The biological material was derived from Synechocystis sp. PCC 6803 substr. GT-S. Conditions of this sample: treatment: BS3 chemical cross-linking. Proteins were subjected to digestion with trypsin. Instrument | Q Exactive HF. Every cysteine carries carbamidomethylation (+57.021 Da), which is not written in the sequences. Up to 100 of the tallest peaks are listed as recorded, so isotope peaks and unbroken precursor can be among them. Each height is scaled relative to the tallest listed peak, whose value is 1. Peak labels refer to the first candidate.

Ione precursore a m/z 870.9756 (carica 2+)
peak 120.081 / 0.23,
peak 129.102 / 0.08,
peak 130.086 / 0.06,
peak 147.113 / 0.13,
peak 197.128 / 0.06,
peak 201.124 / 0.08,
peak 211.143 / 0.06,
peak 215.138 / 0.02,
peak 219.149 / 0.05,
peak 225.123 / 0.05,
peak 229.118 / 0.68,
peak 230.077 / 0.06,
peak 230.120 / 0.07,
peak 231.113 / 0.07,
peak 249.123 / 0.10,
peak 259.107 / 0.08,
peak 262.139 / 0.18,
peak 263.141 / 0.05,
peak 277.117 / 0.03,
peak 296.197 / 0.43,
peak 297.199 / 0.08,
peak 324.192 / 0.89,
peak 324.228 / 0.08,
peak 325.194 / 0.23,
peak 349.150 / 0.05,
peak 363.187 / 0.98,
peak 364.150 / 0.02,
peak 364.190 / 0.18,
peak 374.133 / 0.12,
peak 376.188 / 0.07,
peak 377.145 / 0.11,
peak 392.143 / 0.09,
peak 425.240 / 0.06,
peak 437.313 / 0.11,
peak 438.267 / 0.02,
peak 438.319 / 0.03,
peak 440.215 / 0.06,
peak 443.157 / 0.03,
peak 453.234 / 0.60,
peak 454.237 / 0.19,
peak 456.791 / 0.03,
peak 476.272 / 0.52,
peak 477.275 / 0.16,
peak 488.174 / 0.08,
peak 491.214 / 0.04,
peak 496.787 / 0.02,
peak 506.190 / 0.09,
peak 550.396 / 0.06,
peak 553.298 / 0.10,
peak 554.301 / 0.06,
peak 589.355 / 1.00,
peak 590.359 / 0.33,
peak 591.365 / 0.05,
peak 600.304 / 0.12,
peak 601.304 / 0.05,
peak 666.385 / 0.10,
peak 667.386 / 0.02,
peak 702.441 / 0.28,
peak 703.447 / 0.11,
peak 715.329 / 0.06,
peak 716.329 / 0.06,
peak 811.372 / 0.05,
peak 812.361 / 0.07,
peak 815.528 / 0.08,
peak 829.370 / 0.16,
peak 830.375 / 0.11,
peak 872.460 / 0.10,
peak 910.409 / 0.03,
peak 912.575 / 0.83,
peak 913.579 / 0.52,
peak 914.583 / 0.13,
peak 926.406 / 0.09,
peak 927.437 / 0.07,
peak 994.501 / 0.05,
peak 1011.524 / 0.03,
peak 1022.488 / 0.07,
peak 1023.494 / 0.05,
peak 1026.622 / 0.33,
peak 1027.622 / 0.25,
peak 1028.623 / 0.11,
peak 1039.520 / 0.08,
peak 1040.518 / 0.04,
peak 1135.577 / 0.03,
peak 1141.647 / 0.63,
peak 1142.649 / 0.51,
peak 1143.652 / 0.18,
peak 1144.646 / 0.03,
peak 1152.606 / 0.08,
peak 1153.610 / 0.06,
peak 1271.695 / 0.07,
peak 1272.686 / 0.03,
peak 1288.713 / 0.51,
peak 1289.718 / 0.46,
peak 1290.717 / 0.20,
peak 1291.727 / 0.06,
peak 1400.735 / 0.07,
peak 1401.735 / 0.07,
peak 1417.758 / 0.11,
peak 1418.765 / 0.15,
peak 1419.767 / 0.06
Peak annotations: 147.113 y1 +K, 262.139 y2 +D, 363.187 y3 +T, 476.272 y4 +I, 589.355 y5 +L, 702.441 y6 +I, 815.528 y7 +L, 912.575 y8 +P, 456.791 y8^2+, 1026.622 y9 +N, 1141.647 y10 +D, 1288.713 y11 +F, 1417.758 y12 +E, 225.123 b2 +(-17.03)-QL, 324.192 b3 +V, 453.234 b4 +E, 600.304 b5 +F, 715.329 b6 +D, 829.370 b7 +N, 129.102 y1-18, 130.086 y1-17, 1271.695 y11-17, 1400.735 y12-17, 1022.488 b9-17, 1135.577 b10-17, 197.128 a2, 296.197 a3, 425.240 a4, 201.124 int(VE-28), 211.143 int(PL), 215.138 int(IT), 229.118 int(VE), 230.077 int(DN), 249.123 int(EF-28), 259.107 int(EF-18), 277.117 int(EF), 324.228 int(PLI), 374.133 int(EFD-18), 376.188 int(VEF), 377.145 int(FDN), 392.143 int(EFD), 437.313 int(PLIL), 440.215 int(DNPL), 491.214 int(VEFD), 506.190 int(EFDN), 550.396 int(PLILI), 120.081 F immonium, 230.120 int(VE) M+1, 263.141 y2 M+1, 297.199 a3 M+1, 325.194 b3 M+1, 364.190 y3 M+1, 438.319 int(PLIL) M+1, 454.237 b4 M+1, 477.275 y4 M+1, 590.359 y5 M+1, 591.365 y5 M+2, 601.304 b5 M+1, 703.447 y6 M+1, 716.329 b6 M+1, 830.375 b7 M+1, 913.579 y8 M+1, 914.583 y8 M+2, 1023.494 b9-17 M+1, 1027.622 y9 M+1, 1028.623 y9 M+2, 1142.649 y10 M+1, 1143.652 y10 M+2, 1144.646 y10 M+3, 1289.718 y11 M+1, 1290.717 y11 M+2, 1291.727 y11 M+3, 1401.735 y12-17 M+1, 1418.765 y12 M+1, 1419.767 y12 M+2
Peptide call: (-17.03)-QLVEFDNPLILITDK, probability 0.99
Calculated mass: 1739.9346 Da
Precursor mass error: +1.2 ppm
Intensity explained: 91%
Cleavages seen: 13 of 14
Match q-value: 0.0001
Protein: Chaperonin GroEL 2 (groEL2, P22034)
Residues: 209-223
Precursor neutral mass: 1739.937 Da
Order not shown by the fragments: Q1-L2